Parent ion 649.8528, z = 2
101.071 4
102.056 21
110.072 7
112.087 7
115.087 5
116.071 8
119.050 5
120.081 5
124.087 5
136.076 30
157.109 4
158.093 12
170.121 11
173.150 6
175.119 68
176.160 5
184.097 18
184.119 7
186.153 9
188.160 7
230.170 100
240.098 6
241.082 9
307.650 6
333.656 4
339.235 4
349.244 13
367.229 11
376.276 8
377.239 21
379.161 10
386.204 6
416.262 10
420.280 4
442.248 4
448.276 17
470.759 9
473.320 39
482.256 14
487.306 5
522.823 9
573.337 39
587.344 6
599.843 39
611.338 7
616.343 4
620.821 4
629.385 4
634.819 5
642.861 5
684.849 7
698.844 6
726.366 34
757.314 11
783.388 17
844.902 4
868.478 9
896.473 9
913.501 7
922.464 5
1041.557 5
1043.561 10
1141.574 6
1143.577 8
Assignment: [TMT6plex]-FAYDGLK[Succinyl]R, high
Calculated monoisotopic mass: 1297.6869 Da
Precursor mass error: +3.2 ppm
Share of listed intensity explained: 51%
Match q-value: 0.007
Species: Mus musculus
Peaks accounted for: 112.087 is imm R-NH3, 120.081 is imm F, 136.076 is imm Y, 157.109 is y1-H2O, 158.093 is y1-NH3, 175.119 is y1, 230.170 is whole tag, 349.244 is a1, 377.239 is b1, 386.204 is y2-NH3, 420.280 is a2, 448.276 is b2, 573.337 is y4, 611.338 is b3, 726.366 is b4, 783.388 is b5, 868.478 is a6, 896.473 is b6, 922.464 is y7

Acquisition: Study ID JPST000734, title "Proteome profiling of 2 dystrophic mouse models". The sample material stems from Mus musculus. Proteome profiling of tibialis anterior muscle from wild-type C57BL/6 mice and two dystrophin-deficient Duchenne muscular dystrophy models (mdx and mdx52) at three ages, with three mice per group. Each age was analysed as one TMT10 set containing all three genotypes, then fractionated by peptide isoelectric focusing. Sample conditions: strain: C57BL/6 background; material: tibialis anterior muscle; health: mixed: healthy and Duchenne muscular dystrophy models; multiplexed genotypes: wild type, mdx, mdx52 (3 mice each); fraction: IEF fraction 41. For digestion, trypsin was used. Precursors were fragmented using HCD; instrument: Q Exactive.